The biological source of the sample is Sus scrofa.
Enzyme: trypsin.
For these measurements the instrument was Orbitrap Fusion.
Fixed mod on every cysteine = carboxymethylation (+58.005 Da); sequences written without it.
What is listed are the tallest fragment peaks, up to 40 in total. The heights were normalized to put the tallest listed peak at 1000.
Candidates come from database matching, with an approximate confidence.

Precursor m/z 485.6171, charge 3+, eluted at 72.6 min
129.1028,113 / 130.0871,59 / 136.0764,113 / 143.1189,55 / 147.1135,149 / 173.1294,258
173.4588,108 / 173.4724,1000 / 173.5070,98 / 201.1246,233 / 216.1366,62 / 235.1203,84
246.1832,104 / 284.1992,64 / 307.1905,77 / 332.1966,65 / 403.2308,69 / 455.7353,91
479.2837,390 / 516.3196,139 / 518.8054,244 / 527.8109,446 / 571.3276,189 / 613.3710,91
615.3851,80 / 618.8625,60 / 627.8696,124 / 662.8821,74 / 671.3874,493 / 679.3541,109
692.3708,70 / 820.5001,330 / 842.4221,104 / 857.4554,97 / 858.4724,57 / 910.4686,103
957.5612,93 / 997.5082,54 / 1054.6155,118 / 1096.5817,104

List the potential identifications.
LSLSPHGTFLGVVK
Estimated confidence: 99%

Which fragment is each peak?
147.11 y1
246.18 y2
173.13 y3 2+
820.50 y8
957.56 y9
479.28 y9 2+
1054.62 y10
527.81 y10 2+
571.33 y11 2+
627.87 y12 2+
671.39 y13 2+
201.12 b2
129.10 y1-H2O
130.09 y1-NH3
518.81 y10-H2O 2+
618.86 y12-H2O 2+
235.12 internal PH

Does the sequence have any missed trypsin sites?
No missed sites.

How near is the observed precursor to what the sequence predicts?
By calculation the m/z is 485.6170, which means an error of +0.1 ppm.